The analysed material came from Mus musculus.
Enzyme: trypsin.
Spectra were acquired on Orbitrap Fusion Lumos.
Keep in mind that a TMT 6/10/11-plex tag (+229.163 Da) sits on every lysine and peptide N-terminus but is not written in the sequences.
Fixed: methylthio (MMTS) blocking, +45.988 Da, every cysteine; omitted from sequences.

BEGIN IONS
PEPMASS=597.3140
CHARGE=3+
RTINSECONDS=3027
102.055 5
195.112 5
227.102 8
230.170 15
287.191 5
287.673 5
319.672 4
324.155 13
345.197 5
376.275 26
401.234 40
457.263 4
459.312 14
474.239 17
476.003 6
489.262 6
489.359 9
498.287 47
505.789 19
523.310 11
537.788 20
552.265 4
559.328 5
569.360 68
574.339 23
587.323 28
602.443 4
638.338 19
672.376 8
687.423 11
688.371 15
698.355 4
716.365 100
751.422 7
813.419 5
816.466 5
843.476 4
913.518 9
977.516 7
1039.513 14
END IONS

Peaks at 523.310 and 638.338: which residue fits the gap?
The match is aspartate (D): gap 115.028, residue mass 115.027.

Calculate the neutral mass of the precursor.
1788.920 Da, found by subtracting 1.00728 from the m/z and multiplying the difference by 3.

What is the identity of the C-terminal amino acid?
K, that is, lysine.

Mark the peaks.
376.275 = y1; 523.310 = y2; 638.338 = y3; 319.672 = y3^2; 751.422 = y4; 977.516 = y6; 489.262 = y6^2; 537.788 = y7^2; 345.197 = b1; 474.239 = b2; 587.323 = b3; 716.365 = b4; 813.419 = b5; 1039.513 = b7; 459.312 = y2-64; 574.339 = y3-64; 287.673 = y3-64^2; 687.423 = y4-64; 816.466 = y5-64; 913.518 = y6-64; 457.263 = y6-64^2; 505.789 = y7-64^2; 698.355 = b4-18; 559.328 = a3; 688.371 = a4; 195.112 = internal PP; 227.102 = internal EP; 324.155 = internal EPP; 552.265 = internal PPEID; 102.055 = imm. E; 230.170 = intact tag

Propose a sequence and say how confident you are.
DQ(deam)LEPPEIDM(ox)K
Confidence in the match: very strong, 99%
Other possibilities: none found